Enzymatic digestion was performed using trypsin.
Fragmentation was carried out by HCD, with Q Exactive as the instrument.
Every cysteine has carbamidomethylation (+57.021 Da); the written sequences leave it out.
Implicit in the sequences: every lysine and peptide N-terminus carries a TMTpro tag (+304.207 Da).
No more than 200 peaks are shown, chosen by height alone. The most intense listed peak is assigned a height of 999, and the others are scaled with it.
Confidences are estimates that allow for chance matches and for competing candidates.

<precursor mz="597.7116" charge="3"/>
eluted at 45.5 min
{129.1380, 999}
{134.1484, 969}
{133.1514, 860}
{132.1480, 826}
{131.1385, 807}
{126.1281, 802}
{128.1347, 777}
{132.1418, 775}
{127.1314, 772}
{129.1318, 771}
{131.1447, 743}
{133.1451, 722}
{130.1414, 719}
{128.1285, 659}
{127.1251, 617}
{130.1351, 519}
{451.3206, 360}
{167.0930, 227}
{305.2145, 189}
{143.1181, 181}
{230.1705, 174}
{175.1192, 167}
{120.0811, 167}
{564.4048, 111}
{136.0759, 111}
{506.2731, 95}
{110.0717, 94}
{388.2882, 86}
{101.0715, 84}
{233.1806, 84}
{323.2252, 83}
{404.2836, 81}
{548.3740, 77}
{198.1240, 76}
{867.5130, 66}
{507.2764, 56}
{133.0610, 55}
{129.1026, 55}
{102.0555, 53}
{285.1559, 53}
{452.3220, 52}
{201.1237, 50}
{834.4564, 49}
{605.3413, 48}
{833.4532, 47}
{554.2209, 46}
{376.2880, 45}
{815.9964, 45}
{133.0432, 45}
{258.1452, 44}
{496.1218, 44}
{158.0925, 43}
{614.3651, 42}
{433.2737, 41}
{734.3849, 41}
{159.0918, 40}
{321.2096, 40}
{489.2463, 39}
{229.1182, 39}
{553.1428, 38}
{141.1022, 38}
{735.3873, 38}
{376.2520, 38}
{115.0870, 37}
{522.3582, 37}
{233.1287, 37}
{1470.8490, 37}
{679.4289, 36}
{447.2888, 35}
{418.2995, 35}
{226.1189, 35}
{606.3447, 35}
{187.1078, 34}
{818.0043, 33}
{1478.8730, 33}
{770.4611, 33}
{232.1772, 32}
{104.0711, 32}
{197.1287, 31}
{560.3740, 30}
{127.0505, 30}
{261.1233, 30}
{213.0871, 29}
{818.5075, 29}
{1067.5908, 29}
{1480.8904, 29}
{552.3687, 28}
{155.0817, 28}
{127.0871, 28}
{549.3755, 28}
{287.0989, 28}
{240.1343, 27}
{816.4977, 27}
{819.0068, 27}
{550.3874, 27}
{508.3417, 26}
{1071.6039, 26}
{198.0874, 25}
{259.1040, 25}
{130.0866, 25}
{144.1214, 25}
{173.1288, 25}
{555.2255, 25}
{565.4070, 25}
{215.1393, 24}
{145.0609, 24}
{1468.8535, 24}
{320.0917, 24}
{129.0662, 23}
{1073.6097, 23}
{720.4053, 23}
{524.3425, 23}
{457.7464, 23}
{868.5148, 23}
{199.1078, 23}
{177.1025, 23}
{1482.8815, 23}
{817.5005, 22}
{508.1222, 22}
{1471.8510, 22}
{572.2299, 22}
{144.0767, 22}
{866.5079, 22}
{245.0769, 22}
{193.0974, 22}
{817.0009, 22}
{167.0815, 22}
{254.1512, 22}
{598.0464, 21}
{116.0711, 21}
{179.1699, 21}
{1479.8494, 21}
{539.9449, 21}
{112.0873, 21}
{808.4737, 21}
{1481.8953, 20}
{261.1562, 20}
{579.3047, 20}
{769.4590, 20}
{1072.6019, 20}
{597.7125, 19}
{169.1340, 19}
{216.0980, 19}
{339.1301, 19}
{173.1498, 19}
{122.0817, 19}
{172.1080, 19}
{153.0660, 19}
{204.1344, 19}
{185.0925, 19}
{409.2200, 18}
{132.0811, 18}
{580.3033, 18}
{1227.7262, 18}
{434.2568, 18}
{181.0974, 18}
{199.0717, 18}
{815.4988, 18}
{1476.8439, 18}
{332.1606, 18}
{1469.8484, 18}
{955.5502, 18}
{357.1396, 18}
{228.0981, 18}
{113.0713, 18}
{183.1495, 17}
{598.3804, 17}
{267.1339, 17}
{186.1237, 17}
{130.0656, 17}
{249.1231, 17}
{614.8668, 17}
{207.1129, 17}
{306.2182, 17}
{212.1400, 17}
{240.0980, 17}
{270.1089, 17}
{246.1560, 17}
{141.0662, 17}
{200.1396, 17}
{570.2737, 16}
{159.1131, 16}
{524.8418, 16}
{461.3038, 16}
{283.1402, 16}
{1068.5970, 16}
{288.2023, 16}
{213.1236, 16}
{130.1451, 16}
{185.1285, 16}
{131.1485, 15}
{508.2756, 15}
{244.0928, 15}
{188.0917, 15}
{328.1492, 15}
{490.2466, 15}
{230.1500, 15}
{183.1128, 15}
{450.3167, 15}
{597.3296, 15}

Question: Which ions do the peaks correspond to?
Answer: 129.1380 reporter, 134.1484 reporter, 133.1514 reporter, 132.1480 reporter, 131.1385 reporter, 126.1281 reporter, 128.1347 reporter, 132.1418 reporter, 127.1314 reporter, 129.1318 reporter, 131.1447 reporter, 133.1451 reporter, 130.1414 reporter, 128.1285 reporter, 127.1251 reporter, 130.1351 reporter, 451.3206 y1+, 305.2145 whole tag, 120.0811 imm(F), 564.4048 y2+, 404.2836 b1+, 102.0555 imm(E), 452.3220 y1+ M+1, 376.2880 a1+, 614.3651 b5++, 679.4289 y3+, 565.4070 y2+ M+1, 598.0464 parent+++ M+1, 808.4737 y4+, 597.7125 parent+++, 1227.7262 b5+, 955.5502 y5+, 598.3804 parent+++ M+2, 614.8668 b5++ M+1, 306.2182 whole tag M+1, 130.1451 reporter, 131.1485 reporter

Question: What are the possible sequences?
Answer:
1) VKFEDIK - 95%

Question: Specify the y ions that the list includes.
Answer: y1, y2, y3, y4 and y5.

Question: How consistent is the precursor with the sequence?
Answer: theoretical_mz=597.7114; error=+0.3 ppm.

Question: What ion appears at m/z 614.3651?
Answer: Ion: b5++. m/z: 614.3651. Corresponds to the first 5 residues (VKFED), charge 2+.

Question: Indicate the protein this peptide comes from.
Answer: rRNA methyltransferase 3, mitochondrial (MRM3, Q9HC36), residues 168 to 174.